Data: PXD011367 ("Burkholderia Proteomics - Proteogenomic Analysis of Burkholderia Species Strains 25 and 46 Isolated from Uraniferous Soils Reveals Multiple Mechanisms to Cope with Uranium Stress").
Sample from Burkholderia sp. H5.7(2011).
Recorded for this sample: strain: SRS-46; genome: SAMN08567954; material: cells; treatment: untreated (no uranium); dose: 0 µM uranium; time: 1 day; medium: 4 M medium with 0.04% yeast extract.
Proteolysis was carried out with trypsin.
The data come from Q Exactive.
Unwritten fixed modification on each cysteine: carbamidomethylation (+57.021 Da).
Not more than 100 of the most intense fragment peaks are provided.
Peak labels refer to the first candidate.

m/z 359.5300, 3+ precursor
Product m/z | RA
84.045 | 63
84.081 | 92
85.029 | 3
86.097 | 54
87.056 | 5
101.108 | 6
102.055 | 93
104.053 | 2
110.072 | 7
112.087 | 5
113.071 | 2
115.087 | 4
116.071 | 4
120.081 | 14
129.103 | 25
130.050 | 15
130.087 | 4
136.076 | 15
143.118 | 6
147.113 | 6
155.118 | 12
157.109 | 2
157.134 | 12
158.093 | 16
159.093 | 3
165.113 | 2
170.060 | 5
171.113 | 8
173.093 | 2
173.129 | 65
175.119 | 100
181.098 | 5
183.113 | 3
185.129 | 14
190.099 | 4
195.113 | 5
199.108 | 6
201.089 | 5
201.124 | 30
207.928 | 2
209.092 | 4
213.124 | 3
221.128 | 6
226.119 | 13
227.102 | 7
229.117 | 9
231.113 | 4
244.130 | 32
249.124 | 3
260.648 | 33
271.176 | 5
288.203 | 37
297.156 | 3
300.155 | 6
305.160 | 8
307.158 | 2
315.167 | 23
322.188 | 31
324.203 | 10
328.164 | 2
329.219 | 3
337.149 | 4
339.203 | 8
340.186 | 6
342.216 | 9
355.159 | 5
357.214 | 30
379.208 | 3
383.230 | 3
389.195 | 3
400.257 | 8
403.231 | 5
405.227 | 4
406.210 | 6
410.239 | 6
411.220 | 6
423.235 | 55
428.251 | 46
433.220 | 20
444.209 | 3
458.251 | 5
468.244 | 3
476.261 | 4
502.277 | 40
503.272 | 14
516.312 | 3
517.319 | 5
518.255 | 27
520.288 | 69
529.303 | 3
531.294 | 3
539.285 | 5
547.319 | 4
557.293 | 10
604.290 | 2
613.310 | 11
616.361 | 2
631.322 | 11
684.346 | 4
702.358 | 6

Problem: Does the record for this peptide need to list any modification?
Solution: The answer is no.

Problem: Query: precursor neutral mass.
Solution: 1075.568 Da, the result of (m/z minus 1.00728) times 3.

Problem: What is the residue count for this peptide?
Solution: Its length is 9 residues.

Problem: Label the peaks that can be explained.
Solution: 175.119 -> y1 | 322.188 -> y2 | 423.235 -> y3 | 520.288 -> y4 | 260.648 -> y4^2+ | 244.130 -> b2 | 357.214 -> b3 | 428.251 -> b4 | 557.293 -> b5 | 157.109 -> y1-H2O | 158.093 -> y1-NH3 | 305.160 -> y2-NH3 | 405.227 -> y3-H2O | 406.210 -> y3-NH3 | 502.277 -> y4-H2O | 631.322 -> y5-H2O | 702.358 -> y6-H2O | 226.119 -> b2-H2O | 227.102 -> b2-NH3 | 339.203 -> b3-H2O | 340.186 -> b3-NH3 | 410.239 -> b4-H2O | 411.220 -> b4-NH3 | 539.285 -> b5-H2O | 101.108 -> a1 | 329.219 -> a3 | 400.257 -> a4 | 157.134 -> internal IA-CO | 171.113 -> internal PT-CO | 173.093 -> internal AE-CO | 181.098 -> internal PT-H2O | 185.129 -> internal IA | 199.108 -> internal PT | 201.089 -> internal AE | 201.124 -> internal DI-CO | 221.128 -> internal TF-CO | 229.117 -> internal DI | 231.113 -> internal TF-H2O | 249.124 -> internal TF | 300.155 -> internal DIA | 84.045 -> immonium E-H2O | 84.081 -> immonium K-NH3 | 86.097 -> immonium L/I | 102.055 -> immonium E | 112.087 -> immonium R-NH3 | 120.081 -> immonium F

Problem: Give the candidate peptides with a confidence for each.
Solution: KDIAEPTFR (99%)